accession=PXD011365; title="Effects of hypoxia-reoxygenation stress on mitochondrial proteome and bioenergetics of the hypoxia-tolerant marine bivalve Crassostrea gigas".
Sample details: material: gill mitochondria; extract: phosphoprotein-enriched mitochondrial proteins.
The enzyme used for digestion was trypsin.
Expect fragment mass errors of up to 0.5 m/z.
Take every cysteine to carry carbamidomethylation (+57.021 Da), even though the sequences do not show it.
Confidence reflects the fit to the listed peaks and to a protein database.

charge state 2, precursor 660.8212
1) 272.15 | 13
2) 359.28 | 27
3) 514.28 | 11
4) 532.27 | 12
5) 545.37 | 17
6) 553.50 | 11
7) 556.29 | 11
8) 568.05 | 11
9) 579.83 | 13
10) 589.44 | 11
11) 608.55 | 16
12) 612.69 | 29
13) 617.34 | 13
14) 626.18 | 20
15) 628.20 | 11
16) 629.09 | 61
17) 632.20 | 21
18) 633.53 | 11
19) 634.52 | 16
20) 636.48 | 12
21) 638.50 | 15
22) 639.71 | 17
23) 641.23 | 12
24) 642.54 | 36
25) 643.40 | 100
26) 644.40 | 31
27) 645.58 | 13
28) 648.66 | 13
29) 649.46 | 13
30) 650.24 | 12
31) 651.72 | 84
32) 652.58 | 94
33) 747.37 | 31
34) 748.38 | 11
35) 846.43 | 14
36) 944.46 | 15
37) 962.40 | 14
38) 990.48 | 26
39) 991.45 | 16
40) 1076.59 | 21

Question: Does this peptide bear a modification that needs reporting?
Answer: The answer is no.

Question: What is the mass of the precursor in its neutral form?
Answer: 1319.628 Da, obtained as 2 × (m/z − 1.00728).

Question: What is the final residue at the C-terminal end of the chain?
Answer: It is arginine (R).

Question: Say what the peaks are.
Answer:
- 272.15: y2
- 359.28: y3
- 545.37: y5
- 747.37: y7
- 846.43: y8
- 990.48: y10
- 962.40: b11
- 556.29: b7-H2O
- 944.46: b11-H2O
- 632.20: y6 or y13²⁺
- 651.72: precursor-H2O²⁺
- 748.38: y7 13C
- 991.45: y10 13C

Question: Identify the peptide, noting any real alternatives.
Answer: GSSVGSVDSSVSPR (confident)

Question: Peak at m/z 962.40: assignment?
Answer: That peak, m/z 962.40, is b11: the first 11 residues (GSSVGSVDSSV), charge 1+.

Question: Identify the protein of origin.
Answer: EH domain-binding protein 1 (A0A8W8ID40), residues 661 to 674; the same sequence is also encoded elsewhere (other genes: 2).

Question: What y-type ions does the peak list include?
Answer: y2, y3, y5, y7, y8 and y10.